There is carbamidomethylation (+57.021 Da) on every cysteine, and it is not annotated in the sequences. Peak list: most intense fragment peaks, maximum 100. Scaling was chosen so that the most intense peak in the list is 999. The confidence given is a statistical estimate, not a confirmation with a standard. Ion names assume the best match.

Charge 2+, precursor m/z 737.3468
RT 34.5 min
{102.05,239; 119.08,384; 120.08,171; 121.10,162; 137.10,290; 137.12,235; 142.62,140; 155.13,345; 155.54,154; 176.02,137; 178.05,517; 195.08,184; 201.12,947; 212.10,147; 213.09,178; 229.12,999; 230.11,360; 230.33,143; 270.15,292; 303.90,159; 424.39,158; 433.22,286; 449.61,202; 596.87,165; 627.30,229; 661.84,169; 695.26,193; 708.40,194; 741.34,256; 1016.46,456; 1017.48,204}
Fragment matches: 102.05 imm(E); 120.08 imm(F); 137.12 y1-H2O; 155.13 y1; 201.12 a2; 212.10 internal-TQ-H2O; 229.12 b2; 230.11 internal-TQ; 270.15 y2; 433.22 y3; 627.30 y5; 741.34 y6; 1016.46 y8
Peptide candidates:
* VETQFQNGHYDK(+8.01) (near certain, 99%)
Calculated mass: 1472.6776 Da
Error: +1.0 ppm
From protein: Acetyl-CoA carboxylase 1 (ACACA, Q13085)
Organism: Homo sapiens
Neutral mass: 1472.679 Da

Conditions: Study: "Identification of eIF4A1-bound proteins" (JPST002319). Species sampled: Homo sapiens. Recorded for this sample: strain: HEK293; material: cells; extract: streptavidin pulldown; silac mix: light naive cells vs heavy SBP-tagged eIF4A1-expressing cells. Proteins were subjected to digestion with trypsin. Instrument: Q Exactive.